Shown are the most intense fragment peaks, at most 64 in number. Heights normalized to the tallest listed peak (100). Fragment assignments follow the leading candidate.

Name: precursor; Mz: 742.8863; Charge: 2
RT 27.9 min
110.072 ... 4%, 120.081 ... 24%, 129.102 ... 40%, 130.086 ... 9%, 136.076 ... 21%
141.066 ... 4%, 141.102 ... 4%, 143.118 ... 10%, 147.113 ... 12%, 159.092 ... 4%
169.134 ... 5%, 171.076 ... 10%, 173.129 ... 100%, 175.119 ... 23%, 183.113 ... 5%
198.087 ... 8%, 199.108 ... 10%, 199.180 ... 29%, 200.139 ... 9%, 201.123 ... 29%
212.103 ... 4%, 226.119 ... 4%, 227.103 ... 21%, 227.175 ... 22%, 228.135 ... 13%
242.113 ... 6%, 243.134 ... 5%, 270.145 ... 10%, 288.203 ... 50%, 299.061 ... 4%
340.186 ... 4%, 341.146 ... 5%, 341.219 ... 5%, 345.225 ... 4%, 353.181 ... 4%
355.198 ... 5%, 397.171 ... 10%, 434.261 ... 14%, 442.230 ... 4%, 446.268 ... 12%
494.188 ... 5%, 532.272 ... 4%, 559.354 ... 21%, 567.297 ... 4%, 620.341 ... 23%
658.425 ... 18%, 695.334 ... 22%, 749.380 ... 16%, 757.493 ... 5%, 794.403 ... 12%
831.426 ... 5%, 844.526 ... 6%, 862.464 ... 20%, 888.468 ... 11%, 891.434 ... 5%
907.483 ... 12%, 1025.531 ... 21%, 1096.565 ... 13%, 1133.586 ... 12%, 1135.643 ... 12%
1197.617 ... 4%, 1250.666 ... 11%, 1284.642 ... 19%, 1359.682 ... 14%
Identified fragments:
mz,ion
147.113,y1 +K
434.261,y4 +SSL
620.341,y5 +W
749.380,y6 +Q[+0.9840]
862.464,y7 +L
1025.531,y8 +Y
1096.565,y9 +A
1197.617,y10 +T
1284.642,y11 +S
201.123,b2 +SI
129.102,y1-18
130.086,y1-17
183.113,b2-18
270.145,b3-18
442.230,b5-18
173.129,a2
136.076,Imm-Y
159.092,Imm-W
Candidate sequences: {"SISTAYLQ[+0.9840]WSSLK": 0.99}
Modified residues: deamidation on Q8
Theoretical neutral mass: 1483.7559 Da
Share of listed intensity explained: 43%
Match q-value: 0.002
Neutral mass: 1483.758 Da
Order not shown by the fragments: S1-I2, S10-L12

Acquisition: Taxonomy: Homo sapiens. Sample conditions: material: sputum. Protease for the digest: trypsin. Measured on Q Exactive HF.